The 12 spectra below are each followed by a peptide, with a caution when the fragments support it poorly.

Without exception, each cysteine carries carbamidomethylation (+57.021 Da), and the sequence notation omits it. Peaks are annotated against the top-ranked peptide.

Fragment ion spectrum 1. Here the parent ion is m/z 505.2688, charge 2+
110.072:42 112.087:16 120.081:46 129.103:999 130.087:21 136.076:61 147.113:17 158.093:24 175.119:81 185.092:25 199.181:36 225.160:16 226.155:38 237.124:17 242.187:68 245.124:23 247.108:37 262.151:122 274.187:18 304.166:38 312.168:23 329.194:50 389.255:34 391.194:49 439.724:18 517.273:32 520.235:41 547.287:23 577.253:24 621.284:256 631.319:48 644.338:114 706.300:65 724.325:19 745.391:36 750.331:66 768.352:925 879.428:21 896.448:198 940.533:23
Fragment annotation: 175.119 is y1+ +R, 262.151 is y2+ +S, 391.194 is y3+ +E, 520.235 is y4+ +E, 621.284 is y5+ +T, 768.352 is y6+ +F, 896.448 is y7+ +K, 242.187 is b2+ +IK, 389.255 is b3+ +F, 158.093 is y1-NH3+, 245.124 is y2-NH3+, 879.428 is y7-NH3+, 439.724 is y7-H2O++, 225.160 is b2-NH3+, 112.087 is immonium R-NH3, 120.081 is immonium F
Best hit: IKFTEESR (confidence 99%)
Mods: none | Bonds covered: 7 of 7

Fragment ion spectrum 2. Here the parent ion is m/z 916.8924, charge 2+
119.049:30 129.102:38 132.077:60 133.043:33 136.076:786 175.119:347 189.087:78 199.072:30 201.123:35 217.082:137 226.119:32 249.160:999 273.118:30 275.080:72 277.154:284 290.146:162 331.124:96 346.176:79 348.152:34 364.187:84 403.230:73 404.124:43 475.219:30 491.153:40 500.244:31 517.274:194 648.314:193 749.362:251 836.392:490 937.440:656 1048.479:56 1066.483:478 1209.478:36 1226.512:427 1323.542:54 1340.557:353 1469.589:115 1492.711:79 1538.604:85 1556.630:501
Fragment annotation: 175.119 is y1+ +R, 290.146 is y2+ +D, 403.230 is y3+ +I, 517.274 is y4+ +N, 648.314 is y5+ +M, 749.362 is y6+ +T, 836.392 is y7+ +S, 937.440 is y8+ +T, 1066.483 is y9+ +E, 1226.512 is y10+ +C, 1340.557 is y11+ +N, 1469.589 is y12+ +E, 1556.630 is y13+ +S, 277.154 is b2+ +YI, 364.187 is b3+ +S, 273.118 is y2-NH3+, 500.244 is y4-NH3+, 1048.479 is y9-H2O+, 1209.478 is y10-NH3+, 346.176 is b3-H2O+, 475.219 is b4-H2O+, 249.160 is a2+, 189.087 is internal-TS, 199.072 is internal-SE-H2O, 201.123 is internal-IS, 217.082 is internal-SE, 275.080 is internal-NC, 331.124 is internal-SEN, 404.124 is internal-ENC, 491.153 is internal-SENC, 133.043 is immonium C(cam), 136.076 is immonium Y
Best hit: YISENCETSTMNIDR (confidence 99%)
Mods: only the fixed ones | Bonds covered: 13 of 14

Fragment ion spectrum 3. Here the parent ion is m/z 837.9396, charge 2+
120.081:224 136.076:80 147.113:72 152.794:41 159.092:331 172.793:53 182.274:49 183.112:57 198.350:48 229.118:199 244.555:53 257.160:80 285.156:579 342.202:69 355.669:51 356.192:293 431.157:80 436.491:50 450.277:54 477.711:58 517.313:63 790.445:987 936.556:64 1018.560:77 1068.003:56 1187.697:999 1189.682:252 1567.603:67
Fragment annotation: 147.113 is y1+ +K, 790.445 is y7+, 1018.560 is y9+ +DL, 229.118 is b2+ +LD, 342.202 is b3+ +L, 517.313 is y4-H2O+, 431.157 is internal-WED, 120.081 is immonium F, 159.092 is immonium W
Best hit: LDLWEDLPASFQLK (confidence 90%)
Mods: none | Bonds covered: 5 of 13

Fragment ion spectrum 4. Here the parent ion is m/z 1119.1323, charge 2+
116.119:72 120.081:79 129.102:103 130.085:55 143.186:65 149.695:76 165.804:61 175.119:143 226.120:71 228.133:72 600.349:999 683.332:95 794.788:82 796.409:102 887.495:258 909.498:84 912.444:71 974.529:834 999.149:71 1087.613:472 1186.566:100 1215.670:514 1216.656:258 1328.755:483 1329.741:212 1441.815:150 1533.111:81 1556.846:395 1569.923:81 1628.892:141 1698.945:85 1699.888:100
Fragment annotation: 175.119 is y1+ +R, 600.349 is y5+, 887.495 is y8+ +SSL, 974.529 is y9+ +S, 1087.613 is y10+ +L, 1215.670 is y11+ +Q, 1328.755 is y12+ +L, 1556.846 is y14+ +DI, 1698.945 is y16+ +AA, 909.498 is b10+
Best hit: LLGPSAAADILQLSSSLPLQSR (confidence 90%)
Mods: none | Bonds covered: 9 of 21

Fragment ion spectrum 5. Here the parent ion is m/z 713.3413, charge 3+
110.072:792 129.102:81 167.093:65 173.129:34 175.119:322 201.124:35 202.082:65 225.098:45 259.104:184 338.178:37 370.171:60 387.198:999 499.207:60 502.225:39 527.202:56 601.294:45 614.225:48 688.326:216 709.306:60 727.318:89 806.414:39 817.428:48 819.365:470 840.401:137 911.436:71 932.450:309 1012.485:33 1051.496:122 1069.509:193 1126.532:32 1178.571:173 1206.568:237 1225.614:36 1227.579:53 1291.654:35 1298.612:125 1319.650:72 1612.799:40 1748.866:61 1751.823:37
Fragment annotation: 175.119 is y1+ +R, 387.198 is y3+ +PD, 502.225 is y4+ +D, 601.294 is y5+ +V, 688.326 is y6+ +S, 819.365 is y7+ +M, 932.450 is y8+ +L, 1126.532 is y10+ +GH, 1227.579 is y11+ +T, 1298.612 is y12+ +A, 806.414 is y15++ +SLI, 1748.866 is y16+ +H, 202.082 is b2+ +SN, 259.104 is b3+ +G, 527.202 is b5+ +MH, 727.318 is b7+ +SL, 840.401 is b8+ +I, 911.436 is b9+ +A, 1012.485 is b10+ +T, 1069.509 is b11+ +G, 1206.568 is b12+ +H, 1319.650 is b13+ +L, 1751.823 is b17+, 370.171 is y3-NH3+, 709.306 is b7-H2O+, 1051.496 is b11-H2O+, 499.207 is a5+, 1178.571 is a12+, 1291.654 is a13+, 173.129 is internal-SL-CO, 201.124 is internal-SL, 225.098 is internal-HS, 110.072 is immonium H
Best hit: SNGMHSLIATGHLMSVDPDR (confidence 99%)
Mods: none | Bonds covered: 16 of 19

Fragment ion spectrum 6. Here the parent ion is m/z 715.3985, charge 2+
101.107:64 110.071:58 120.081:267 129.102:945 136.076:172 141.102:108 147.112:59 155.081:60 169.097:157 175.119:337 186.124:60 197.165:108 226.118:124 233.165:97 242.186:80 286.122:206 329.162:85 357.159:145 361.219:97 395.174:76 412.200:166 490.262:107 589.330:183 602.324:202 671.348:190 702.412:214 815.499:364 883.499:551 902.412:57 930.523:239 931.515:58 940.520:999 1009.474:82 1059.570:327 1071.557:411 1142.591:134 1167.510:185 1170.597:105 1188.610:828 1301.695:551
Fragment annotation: 175.119 is y1+ +R, 361.219 is y3+ +VS, 490.262 is y4+ +E, 589.330 is y5+ +V, 702.412 is y6+ +L, 815.499 is y7+ +L, 930.523 is y8+ +D, 1059.570 is y9+ +E, 1188.610 is y10+ +E, 1301.695 is y11+ +L, 242.186 is b2+ +KL, 1170.597 is y10-H2O+, 101.107 is a1+
Best hit: KLEEDLLVEVSR (confidence 99%)
Mods: none | Bonds covered: 10 of 11

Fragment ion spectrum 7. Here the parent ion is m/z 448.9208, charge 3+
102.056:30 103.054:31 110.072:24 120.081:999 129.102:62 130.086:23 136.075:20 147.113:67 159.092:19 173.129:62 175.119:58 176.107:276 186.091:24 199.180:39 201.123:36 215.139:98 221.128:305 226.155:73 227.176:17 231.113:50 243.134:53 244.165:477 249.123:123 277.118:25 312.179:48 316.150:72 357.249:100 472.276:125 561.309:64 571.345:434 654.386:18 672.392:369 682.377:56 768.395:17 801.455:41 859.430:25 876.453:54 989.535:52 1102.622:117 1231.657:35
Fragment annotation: 175.119 is y1+ +R, 561.309 is y4+ +TER, 876.453 is y7+ +SID, 989.535 is y8+ +L, 1102.622 is y9+ +L, 1231.657 is y10+ +E, 243.134 is b2+ +LE, 859.430 is y7-NH3+, 215.139 is a2+, 102.056 is immonium E
Best hit: LELLSIDTERR (confidence 90%)
Mods: none | Bonds covered: 6 of 10

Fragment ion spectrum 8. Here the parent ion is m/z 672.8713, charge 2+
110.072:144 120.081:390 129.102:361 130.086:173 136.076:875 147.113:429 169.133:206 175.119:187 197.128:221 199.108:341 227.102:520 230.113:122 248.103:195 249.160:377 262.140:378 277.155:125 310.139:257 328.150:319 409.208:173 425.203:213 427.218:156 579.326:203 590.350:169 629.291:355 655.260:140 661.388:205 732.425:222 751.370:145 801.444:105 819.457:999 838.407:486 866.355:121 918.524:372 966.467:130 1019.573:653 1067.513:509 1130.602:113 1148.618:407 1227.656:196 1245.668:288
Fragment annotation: 147.113 is y1+ +K, 590.350 is y5+, 661.388 is y6+ +A, 732.425 is y7+ +A, 819.457 is y8+ +S, 918.524 is y9+ +V, 1019.573 is y10+ +T, 1148.618 is y11+ +E, 1245.668 is y12+ +P, 197.128 is b2+ +VP, 427.218 is b4+ +ET, 129.102 is y1-H2O+, 130.086 is y1-NH3+, 801.444 is y8-H2O+, 1130.602 is y11-H2O+, 1227.656 is y12-H2O+, 409.208 is b4-H2O+, 169.133 is a2+, 199.108 is internal-PE-CO, 227.102 is internal-PE, 230.113 is internal-TQ, 310.139 is internal-PET-H2O, 328.150 is internal-PET
Best hit: VPETVSAATQTIK (confidence 99%)
Mods: none | Bonds covered: 9 of 12

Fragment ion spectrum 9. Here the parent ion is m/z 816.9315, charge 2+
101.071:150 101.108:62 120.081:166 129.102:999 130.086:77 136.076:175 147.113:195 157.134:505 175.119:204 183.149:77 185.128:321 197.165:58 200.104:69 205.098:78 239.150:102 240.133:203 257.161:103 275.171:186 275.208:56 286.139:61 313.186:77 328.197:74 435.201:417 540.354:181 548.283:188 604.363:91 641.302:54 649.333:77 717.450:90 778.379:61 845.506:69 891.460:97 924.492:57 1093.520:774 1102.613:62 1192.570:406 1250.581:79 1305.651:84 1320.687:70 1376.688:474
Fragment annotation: 147.113 is y1+ +K, 275.171 is y3+ +GA, 435.201 is y4+ +C, 548.283 is y5+ +I, 649.333 is y6+ +T, 778.379 is y7+ +E, 891.460 is y8+ +L, 1093.520 is y10+ +SD, 1192.570 is y11+ +V, 1305.651 is y12+ +L, 1376.688 is y13+ +A, 257.161 is b2+ +KQ, 328.197 is b3+ +A, 540.354 is b5+ +LV, 129.102 is y1-H2O+, 130.086 is y1-NH3+, 239.150 is b2-H2O+, 240.133 is b2-NH3+, 101.108 is a1+, 157.134 is internal-AL-CO, 185.128 is internal-AL, 200.104 is internal-QA, 313.186 is internal-QAL, 101.071 is immonium Q
Best hit: KQALVSDLETICGAK (confidence 99%)
Mods: only the fixed ones | Bonds covered: 11 of 14

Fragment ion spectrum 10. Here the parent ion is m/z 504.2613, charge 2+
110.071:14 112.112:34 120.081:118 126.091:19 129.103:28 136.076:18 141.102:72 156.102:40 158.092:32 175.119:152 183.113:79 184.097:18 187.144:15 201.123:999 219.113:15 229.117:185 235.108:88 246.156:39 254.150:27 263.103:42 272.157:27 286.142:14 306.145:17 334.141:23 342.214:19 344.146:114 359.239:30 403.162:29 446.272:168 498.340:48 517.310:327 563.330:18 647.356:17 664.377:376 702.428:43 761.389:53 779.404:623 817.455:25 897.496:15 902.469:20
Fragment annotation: 175.119 is y1+ +R, 246.156 is y2+ +A, 359.239 is y3+ +L, 446.272 is y4+ +S, 517.310 is y5+ +A, 664.377 is y6+ +F, 779.404 is y7+ +D, 229.117 is b2+ +DL, 344.146 is b3+ +D, 158.092 is y1-NH3+, 342.214 is y3-NH3+, 647.356 is y6-NH3+, 761.389 is y7-H2O+, 201.123 is a2+, 219.113 is internal-FA, 235.108 is internal-DF-CO, 263.103 is internal-DF, 306.145 is internal-FAS, 334.141 is internal-DFA, 120.081 is immonium F
Best hit: DLDFASLAR (confidence 99%)
Mods: none | Bonds covered: 7 of 8

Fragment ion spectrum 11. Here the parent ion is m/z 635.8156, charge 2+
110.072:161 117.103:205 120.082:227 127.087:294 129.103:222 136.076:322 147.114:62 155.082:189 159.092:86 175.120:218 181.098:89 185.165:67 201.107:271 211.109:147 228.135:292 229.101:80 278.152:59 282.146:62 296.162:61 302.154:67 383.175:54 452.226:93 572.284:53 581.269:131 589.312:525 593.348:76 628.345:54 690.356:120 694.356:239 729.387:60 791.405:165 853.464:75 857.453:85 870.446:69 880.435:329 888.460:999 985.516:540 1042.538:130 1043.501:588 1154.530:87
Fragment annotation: 175.120 is y1+ +R, 452.226 is y3+ +NY, 581.269 is y4+ +E, 694.356 is y5+ +I, 880.435 is y6+ +W, 1043.501 is y7+ +Y, 228.135 is b2+ +VQ, 690.356 is b5+ +YWI, 1154.530 is y8-NH3+, 211.109 is b2-NH3+, 136.076 is immonium Y, 159.092 is immonium W
Best hit: VQYWIENYR (confidence 99%)
Mods: none | Bonds covered: 6 of 8

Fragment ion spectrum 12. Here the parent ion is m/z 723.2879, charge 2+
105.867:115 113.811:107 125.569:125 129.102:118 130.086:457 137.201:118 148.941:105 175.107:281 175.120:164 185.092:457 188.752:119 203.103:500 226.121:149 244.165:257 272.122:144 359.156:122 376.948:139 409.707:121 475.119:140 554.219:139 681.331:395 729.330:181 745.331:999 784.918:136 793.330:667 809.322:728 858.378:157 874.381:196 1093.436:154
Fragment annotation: 175.120 is y1+ +R, 793.330 is y6+, 203.103 is b2+ +TT, 729.330 is y6-CH4SO+, 858.378 is y7-CH4SO+, 185.092 is b2-H2O+, 272.122 is b3-H2O+, 359.156 is b4-H2O+, 175.107 is a2+
Best hit: TTSSM[Oxidation]EPNEM[Oxidation]MR (confidence 40%); TTSSM[Oxidation]EPNEMM[Oxidation]R (confidence 35%); TTSSMEPNEM[Oxidation]M[Oxidation]R (confidence 15%)

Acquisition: Taxonomy: Homo sapiens. Affinity-based chemoproteomics was used to find protein targets of the G9a/GLP inhibitor UNC0638 and its inactive control UNC0737. A biotinylated UNC0638 analogue on streptavidin beads enriched binders from MCF7 or PBMC lysates pre-incubated with DMSO, UNC0638 or UNC0737 as competitors. The proteins underwent trypsin digestion. Measurements were performed with Q Exactive as the instrument. Charge deconvolution was applied to those fragments whose charge was readable.